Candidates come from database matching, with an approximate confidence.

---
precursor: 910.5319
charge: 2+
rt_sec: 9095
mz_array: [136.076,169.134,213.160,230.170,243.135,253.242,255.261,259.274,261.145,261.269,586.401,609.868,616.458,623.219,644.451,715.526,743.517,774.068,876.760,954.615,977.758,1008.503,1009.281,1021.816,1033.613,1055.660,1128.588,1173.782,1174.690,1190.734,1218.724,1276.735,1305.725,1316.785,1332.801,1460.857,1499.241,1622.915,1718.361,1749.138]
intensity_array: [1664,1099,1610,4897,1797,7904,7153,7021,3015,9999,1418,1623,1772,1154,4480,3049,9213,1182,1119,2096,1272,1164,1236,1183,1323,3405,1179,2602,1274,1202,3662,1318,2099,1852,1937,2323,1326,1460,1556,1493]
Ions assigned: immonium Y (136.076) | intact tag (230.170) | y2-H2O (243.135) | y2 (261.145) | b7 2+ (609.868) | a2 (616.458) | b2 (644.451) | a3 (715.526) | b3 (743.517) | b5 (954.615) | b6 (1055.660) | a7 (1190.734) | b7 (1218.724) | b9 (1460.857)
Plausible peptides:
  (tmt)-GK(tmt)VPNTYLEVLE	near certain
Calculated mass: 1819.0497 Da; Precursor error: -0.2 ppm; Cleavages seen: 7 of 11; From protein: Endophilin-B (MGAL_10B062503, A0A8B6EM84); Protein positions: 282-293; Precursor neutral mass: 1819.049 Da; Order not shown by the fragments: G1-K2, P4-N5, L8-E9, L11-E12

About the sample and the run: The biological material was derived from Mytilus galloprovincialis. Sample details: run type: fraction series; material: gills; mixed conditions: control, solvent control (acetone) and TDCPP 10 µg/L at 7 and 28 days; extract: high pH reversed-phase peptide fraction; fraction: fraction 5. Enzyme: trypsin. The instrument was LTQ Orbitrap Elite.